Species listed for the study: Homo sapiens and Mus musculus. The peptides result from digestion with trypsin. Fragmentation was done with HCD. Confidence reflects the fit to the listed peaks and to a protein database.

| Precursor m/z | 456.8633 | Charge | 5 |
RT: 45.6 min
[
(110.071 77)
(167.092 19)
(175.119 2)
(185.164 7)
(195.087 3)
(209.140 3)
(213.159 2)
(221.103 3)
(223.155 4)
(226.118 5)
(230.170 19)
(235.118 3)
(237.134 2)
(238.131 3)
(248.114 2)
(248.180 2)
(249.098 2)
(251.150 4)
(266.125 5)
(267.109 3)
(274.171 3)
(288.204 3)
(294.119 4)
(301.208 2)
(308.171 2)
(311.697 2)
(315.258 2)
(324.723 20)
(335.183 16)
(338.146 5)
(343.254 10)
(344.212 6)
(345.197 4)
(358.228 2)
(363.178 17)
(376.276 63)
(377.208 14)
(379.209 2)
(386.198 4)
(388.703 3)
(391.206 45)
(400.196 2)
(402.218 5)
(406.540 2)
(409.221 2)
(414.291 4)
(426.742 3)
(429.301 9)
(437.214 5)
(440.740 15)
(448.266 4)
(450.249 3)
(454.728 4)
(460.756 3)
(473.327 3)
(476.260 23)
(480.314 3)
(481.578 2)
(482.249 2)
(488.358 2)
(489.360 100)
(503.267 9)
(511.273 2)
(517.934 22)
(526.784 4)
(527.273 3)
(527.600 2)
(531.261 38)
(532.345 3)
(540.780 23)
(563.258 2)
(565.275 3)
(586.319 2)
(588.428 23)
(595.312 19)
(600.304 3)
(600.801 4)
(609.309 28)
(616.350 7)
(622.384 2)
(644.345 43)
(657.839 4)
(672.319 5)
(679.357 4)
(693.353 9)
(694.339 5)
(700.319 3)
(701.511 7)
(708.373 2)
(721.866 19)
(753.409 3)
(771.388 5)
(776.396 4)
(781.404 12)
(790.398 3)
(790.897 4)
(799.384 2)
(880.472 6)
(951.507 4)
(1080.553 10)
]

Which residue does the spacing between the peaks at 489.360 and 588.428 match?
The residue mass of valine (V) is 99.068, which matches the gap of 99.068.

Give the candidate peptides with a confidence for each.
(tmt)-DGELHVAEHPAGHLVLK(tmt) (prob. 99%)

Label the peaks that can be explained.
Imm-H 110.07
int(GH-CO) 167.09
int(LV-CO) 185.16
int(GH) 195.09
int(HV-CO) 209.14
int(LV) 213.16
int(LH-CO) 223.16
int(PAG) 226.12
whole tag 230.17
int(HP) 235.12
int(HV) 237.13
int(EH-H2O) 249.10
int(LH) 251.15
int(AGH) 266.13
int(EH) 267.11
int(HVA) 308.17
int(AEH) 338.15
b1 345.20
int(HPAG) 363.18
y1 376.28
int(AGHL) 379.21
b5(2+) 391.21
b2 402.22
b9(3+) 406.54
int(GELH) 437.21
b6(2+) 440.74
b7(2+) 476.26
b12(3+) 481.58
y2 489.36
a3 503.27
b3 531.26
y8(2+) 532.35
b8(2+) 540.78
y3 588.43
b9-H2O(2+) 600.30
b9-H2O(2+) M+1 600.80
b9(2+) 609.31
a4 616.35
b4 644.35
b10(2+) 657.84
b11(2+) 693.35
y4 701.51
b12(2+) 721.87
a5 753.41
b5 781.40
b13(2+) 790.40
b13(2+) M+1 790.90
b6 880.47
b7 951.51
b8 1080.55

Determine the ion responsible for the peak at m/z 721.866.
The peak at m/z 721.866 comes from b12(2+), that is, the first 12 residues (DGELHVAEHPAG), charge 2+.

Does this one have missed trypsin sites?
Count: 0.

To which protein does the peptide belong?
Pumilio homolog 3 (Pum3, Q8BKS9, Mus musculus), residues 542 to 558.

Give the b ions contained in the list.
b1, b2, b3, b4, b5, b6, b7, b8, b9, b10, b11, b12 and b13.